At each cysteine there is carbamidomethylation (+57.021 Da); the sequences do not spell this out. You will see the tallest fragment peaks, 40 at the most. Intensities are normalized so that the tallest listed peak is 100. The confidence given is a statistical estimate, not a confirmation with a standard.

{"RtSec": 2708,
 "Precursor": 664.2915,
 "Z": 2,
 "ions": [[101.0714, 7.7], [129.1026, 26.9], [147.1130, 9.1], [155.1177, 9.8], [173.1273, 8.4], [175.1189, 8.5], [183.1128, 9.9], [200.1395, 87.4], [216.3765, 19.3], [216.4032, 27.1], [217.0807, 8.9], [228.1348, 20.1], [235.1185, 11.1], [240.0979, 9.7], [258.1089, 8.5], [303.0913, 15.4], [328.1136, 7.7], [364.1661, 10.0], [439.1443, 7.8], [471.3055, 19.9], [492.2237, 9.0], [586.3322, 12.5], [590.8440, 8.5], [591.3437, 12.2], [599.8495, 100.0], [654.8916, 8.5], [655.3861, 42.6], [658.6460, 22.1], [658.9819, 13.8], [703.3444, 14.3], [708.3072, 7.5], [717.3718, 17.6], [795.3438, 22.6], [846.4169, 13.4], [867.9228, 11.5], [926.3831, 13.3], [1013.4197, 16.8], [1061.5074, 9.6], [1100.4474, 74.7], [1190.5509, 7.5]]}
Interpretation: NISSMSNMNSSR, probability 99%
PTMs: none
Chemical formula: C49H86N18O21S2
Theoretical neutral mass: 1326.5656 Da
Precursor mass error: +2.1 ppm
Explained intensity: 33%
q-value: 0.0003
Source protein: Glutamate receptor ionotropic, NMDA 2A (GRIN2A, Q12879)
Protein positions: 903-914
Precursor neutral mass: 1326.568 Da
Order not shown by the fragments: N1-I2, N7-S11
Interpreted peaks: y(1) = 175.1189, a(2) = 200.1395, b(2) = 228.1348, y(6) = 708.3072, y(7) = 795.3438, y(8) = 926.3831, y(9) = 1013.4197, y(10) = 1100.4474

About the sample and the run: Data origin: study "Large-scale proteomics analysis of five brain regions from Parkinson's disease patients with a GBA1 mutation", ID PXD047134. Species of origin: Homo sapiens. Recorded for this sample: material: brain tissue; clinical group: idiopathic Parkinson's disease. The protein sample was treated with trypsin for digestion. The mass spectrometer used was Q Exactive HF, with HCD as the fragmentation method.